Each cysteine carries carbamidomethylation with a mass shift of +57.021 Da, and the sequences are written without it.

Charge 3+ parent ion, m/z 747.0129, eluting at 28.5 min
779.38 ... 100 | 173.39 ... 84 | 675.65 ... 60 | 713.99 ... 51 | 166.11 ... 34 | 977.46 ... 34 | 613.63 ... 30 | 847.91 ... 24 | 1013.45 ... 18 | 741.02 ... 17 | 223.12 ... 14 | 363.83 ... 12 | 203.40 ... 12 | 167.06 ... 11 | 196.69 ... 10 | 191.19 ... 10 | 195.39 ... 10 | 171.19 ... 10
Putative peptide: VDADGSHPDLTQEEADLDRR
How sure: 60%
Measured neutral mass: 2238.017 Da
Fragment ions:
y13++: 779.38
y18+++: 675.65
y2++: 166.11
y17++: 977.46
y14++: 847.91
parent-H2O+++: 741.02

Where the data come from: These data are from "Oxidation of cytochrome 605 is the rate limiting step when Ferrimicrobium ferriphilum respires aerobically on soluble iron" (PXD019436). Source organism: Ferrimicrobium acidiphilum DSM 19497. Sample details: run type: fraction series; strain: DSM 19497; material: cells; fraction: basic reverse phase fraction 02. Peptides were produced with trypsin as the protease. Note that the data were acquired on Orbitrap Fusion with HCD fragmentation.